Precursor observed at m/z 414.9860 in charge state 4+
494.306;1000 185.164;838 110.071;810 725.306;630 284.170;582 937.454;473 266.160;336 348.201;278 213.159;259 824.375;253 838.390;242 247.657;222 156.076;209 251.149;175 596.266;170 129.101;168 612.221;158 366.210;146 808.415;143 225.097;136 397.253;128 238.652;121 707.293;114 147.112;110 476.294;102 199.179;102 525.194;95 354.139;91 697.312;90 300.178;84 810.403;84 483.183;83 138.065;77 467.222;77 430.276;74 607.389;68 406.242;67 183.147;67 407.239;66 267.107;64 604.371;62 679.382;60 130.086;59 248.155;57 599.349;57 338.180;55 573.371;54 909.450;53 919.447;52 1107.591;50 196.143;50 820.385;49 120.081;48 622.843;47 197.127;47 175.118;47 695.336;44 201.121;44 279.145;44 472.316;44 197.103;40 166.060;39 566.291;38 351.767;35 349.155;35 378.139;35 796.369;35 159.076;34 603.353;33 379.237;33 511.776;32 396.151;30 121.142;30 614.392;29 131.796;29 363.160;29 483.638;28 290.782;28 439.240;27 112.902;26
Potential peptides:
  LVISHEEELIPLHK - near certain
Elemental formula: C76H125N19O22
Mass error: -5.9 ppm
Intensity explained: 62%
Cleavages seen: 9 of 13
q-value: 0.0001
Protein: Chromodomain-helicase-DNA-binding protein 1 (CHD1, O14646)
Location: 1213-1226
Observed mass: 1655.915 Da
Identified fragments:
110.071	immonium H
129.101	y1-H2O+
130.086	y1-NH3+
147.112	y1+
185.164	a2+
197.103	internal SH-CO
201.121	internal IS
213.159	b2+
225.097	internal SH
247.657	y4++
251.149	internal LH
266.160	y2-H2O+
267.107	internal HE
284.170	y2+
338.180	internal ISH
348.201	internal PLH
354.139	internal SHE
378.139	internal HEE-H2O
396.151	internal HEE
397.253	y3+
467.222	internal ISHE
476.294	y4-H2O+
483.183	internal SHEE
494.306	y4+
525.194	internal HEEE
607.389	y5+
808.415	b7+
919.447	b8-H2O+
937.454	b8+
1107.591	y9+

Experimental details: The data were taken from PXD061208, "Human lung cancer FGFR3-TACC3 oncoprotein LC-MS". Sample: Homo sapiens. Experimental condition: strain: A549; material: cell lysate immunoprecipitate; extract: anti-FLAG immunoprecipitation. The digesting enzyme was trypsin. Acquisition details: instrument Orbitrap Exploris 480, fragmentation HCD.